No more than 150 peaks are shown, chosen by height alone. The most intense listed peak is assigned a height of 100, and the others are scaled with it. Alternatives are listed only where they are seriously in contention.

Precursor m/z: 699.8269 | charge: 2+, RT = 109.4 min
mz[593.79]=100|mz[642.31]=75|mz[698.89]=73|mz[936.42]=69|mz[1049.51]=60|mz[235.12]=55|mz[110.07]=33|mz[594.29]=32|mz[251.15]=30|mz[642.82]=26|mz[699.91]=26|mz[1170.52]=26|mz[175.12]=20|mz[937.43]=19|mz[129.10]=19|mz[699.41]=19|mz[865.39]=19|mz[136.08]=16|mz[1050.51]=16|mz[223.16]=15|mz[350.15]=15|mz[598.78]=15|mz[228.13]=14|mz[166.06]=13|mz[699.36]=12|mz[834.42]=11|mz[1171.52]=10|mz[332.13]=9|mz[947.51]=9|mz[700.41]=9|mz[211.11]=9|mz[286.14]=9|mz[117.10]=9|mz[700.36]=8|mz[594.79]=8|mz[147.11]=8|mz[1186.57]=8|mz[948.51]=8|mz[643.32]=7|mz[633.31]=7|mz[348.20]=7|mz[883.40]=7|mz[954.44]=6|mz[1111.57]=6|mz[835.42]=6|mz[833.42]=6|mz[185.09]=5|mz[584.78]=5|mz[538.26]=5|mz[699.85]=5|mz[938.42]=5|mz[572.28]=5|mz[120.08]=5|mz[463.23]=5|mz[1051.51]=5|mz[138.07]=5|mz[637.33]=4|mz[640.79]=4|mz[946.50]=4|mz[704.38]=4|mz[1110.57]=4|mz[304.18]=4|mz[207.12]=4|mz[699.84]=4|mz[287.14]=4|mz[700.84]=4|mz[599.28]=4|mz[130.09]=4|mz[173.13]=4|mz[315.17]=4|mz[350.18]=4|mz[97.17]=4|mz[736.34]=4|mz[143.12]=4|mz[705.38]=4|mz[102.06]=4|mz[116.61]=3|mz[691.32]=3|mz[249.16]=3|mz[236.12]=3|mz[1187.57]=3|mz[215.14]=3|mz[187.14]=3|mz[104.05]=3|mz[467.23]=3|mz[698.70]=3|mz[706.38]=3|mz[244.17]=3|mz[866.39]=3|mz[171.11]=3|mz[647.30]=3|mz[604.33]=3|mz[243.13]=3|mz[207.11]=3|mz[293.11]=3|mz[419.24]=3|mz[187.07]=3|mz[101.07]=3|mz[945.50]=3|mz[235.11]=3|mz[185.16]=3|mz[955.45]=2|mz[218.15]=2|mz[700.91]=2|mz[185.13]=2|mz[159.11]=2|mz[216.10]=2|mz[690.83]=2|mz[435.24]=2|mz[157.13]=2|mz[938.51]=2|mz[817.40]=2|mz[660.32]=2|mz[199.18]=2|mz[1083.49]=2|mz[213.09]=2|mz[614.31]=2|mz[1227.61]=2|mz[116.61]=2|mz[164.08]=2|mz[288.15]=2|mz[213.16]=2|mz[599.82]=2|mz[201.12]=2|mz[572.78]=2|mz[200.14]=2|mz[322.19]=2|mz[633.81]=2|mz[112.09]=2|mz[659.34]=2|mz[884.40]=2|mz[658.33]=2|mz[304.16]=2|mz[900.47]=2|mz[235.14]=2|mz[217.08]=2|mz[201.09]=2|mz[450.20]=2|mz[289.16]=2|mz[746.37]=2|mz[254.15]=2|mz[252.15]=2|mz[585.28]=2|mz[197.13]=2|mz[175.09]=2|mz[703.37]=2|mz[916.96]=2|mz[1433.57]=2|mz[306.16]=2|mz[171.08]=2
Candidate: DPHLAC(nem)VAYER
Estimated confidence: 99%
Runners-up: none in contention
Calculated mass: 1397.6398 Da
Share of listed intensity explained: 58%
Cleavages seen: 10 of 10
Protein match: Clathrin heavy chain (Chc, P29742)
Measured neutral mass: 1397.639 Da
Stretches of unproven order: none
What each peak is: 102.06 [Imm-E], 110.07 [Imm-H], 112.09 [Imm-R-NH3], 136.08 [Imm-Y], 143.12 [internal VA-CO], 157.13 [internal LA-CO], 171.11 [internal VA], 175.12 [y1+], 185.09 [a2+], 185.13 [internal LA], 207.11 [internal AY-CO], 207.12 [internal PH-CO], 213.09 [b2+], 223.16 [internal HL-CO], 235.11 [internal AY], 235.12 [internal PH], 236.12 [internal PH 13C], 251.15 [internal HL], 252.15 [internal HL 13C], 293.11 [internal YE], 304.16 [y2+], 322.19 [internal HLA], 332.13 [b3-H2O+], 348.20 [internal PHL], 350.15 [b3+], 419.24 [internal PHLA], 435.24 [a4+], 463.23 [b4+], 467.23 [y3+], 538.26 [y4+], 584.78 [y9-H2O++], 585.28 [y9-H2O++ 13C], 593.79 [y9++], 594.29 [y9++ 13C], 594.79 [y9++ 13C2], 633.31 [y10-H2O++], 633.81 [y10-H2O++ 13C], 637.33 [y5+], 642.31 [y10++], 642.82 [y10++ 13C], 643.32 [y10++ 13C2], 865.39 [y6+], 866.39 [y6+ 13C], 936.42 [y7+], 937.43 [y7+ 13C], 938.42 [y7+ 13C2], 1049.51 [y8+], 1050.51 [y8+ 13C], 1051.51 [y8+ 13C2], 1186.57 [y9+], 1187.57 [y9+ 13C]

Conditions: The sample was prepared from Drosophila melanogaster. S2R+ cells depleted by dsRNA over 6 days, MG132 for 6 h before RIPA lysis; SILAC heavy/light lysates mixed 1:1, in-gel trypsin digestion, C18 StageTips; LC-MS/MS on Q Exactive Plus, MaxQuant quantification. Conditions of this sample: strain: S2R+; material: cells; genotype: control knockdown (lacZ dsRNA). The proteins underwent trypsin digestion. How were the spectra acquired? On Q Exactive Plus, using HCD.